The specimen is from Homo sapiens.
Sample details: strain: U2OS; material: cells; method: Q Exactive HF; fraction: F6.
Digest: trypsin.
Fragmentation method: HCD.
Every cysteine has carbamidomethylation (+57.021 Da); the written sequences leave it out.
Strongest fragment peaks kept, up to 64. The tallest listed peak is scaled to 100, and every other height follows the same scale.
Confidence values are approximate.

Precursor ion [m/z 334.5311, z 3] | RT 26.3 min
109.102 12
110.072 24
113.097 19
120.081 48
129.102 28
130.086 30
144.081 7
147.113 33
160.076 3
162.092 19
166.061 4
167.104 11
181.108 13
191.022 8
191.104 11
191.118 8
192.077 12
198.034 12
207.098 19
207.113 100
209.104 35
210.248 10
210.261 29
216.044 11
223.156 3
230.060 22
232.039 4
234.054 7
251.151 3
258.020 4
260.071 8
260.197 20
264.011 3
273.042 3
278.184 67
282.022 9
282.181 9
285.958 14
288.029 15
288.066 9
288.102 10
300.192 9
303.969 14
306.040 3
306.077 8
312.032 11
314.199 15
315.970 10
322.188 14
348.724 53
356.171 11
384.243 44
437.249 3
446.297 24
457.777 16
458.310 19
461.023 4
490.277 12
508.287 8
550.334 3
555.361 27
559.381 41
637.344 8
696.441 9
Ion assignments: {"y1": 147.113, "y2": 260.197, "y4": 446.297, "y5": 559.381, "y6": 696.441, "y6^2+": 348.724, "y7^2+": 384.243, "y8^2+": 457.777, "y1-H2O": 129.102, "y1-NH3": 130.086, "a2": 207.113, "internal-AH-CO": 181.108, "internal-AH": 209.104, "internal-HI-CO": 223.156, "internal-HI": 251.151, "internal-ISV-H2O": 282.181, "internal-ISV": 300.192, "internal-AHI": 322.188, "internal-FAH": 356.171, "internal-HISV": 437.249, "imm(H)": 110.072, "imm(F)": 120.081}
Potential peptides: {"SFAHISVLK": "99%"}
Modified residues: none; Elemental formula: C47H76N12O12; Calculated monoisotopic mass: 1000.5706 Da; Measured neutral mass: 1000.571 Da; Residues the ladder does not order: S6-V7